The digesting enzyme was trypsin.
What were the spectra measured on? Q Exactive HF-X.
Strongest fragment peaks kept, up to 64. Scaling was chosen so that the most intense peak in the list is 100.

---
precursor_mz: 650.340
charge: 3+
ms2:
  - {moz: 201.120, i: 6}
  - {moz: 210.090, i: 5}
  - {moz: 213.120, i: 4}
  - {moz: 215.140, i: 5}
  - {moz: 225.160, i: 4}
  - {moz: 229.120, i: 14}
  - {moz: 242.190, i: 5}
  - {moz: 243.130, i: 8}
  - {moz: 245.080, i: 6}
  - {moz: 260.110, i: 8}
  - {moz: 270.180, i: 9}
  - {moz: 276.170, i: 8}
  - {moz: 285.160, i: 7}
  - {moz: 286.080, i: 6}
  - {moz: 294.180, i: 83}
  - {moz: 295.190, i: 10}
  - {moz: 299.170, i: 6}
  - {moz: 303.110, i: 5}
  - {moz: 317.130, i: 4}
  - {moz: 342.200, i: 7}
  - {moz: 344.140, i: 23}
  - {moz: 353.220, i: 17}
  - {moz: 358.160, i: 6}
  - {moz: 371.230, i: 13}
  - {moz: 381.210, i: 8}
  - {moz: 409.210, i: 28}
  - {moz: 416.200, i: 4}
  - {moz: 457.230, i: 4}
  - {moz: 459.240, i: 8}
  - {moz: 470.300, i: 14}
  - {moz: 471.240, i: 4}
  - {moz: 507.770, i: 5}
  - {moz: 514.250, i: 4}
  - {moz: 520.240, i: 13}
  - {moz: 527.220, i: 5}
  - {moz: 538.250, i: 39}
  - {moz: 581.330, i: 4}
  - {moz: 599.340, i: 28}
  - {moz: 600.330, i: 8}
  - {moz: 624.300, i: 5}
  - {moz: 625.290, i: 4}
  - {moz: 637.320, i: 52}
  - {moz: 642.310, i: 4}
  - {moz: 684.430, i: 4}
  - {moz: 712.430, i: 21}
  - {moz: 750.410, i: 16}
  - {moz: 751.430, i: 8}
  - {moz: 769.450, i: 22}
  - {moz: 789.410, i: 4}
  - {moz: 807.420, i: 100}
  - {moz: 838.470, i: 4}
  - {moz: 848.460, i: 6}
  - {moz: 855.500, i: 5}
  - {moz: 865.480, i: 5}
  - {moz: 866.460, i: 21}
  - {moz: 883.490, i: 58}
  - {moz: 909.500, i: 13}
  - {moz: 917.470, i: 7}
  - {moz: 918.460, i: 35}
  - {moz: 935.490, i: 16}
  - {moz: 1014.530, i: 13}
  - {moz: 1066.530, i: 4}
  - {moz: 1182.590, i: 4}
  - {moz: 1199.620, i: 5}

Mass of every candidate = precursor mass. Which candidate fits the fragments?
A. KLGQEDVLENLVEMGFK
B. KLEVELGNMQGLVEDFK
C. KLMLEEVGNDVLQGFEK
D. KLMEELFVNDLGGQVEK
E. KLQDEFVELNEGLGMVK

Option B.

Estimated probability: 99%
Fragment annotation: 294.180 = y2+ | 409.210 = y3+ | 538.250 = y4+ | 637.320 = y5+ | 750.410 = y6+ | 807.420 = y7+ | 935.490 = y8+ | 1066.530 = y9+ | 242.190 = b2+ | 371.230 = b3+ | 470.300 = b4+ | 599.340 = b5+ | 712.430 = b6+ | 769.450 = b7+ | 883.490 = b8+ | 1014.530 = b9+ | 507.770 = b9++ | 1199.620 = b11+ | 276.170 = y2-H2O+ | 520.240 = y4-H2O+ | 789.410 = y7-H2O+ | 917.470 = y8-H2O+ | 918.460 = y8-NH3+ | 459.240 = y8-H2O++ | 225.160 = b2-NH3+ | 353.220 = b3-H2O+ | 581.330 = b5-H2O+ | 751.430 = b7-H2O+ | 865.480 = b8-H2O+ | 866.460 = b8-NH3+ | 1182.590 = b11-NH3+ | 684.430 = a6+ | 855.500 = a8+ | 229.120 = EV internal | 245.080 = ED internal | 270.180 = GLV internal | 299.170 = QGL internal | 317.130 = MQG internal | 358.160 = EVE internal | 416.200 = LGNM internal | 457.230 = LVED internal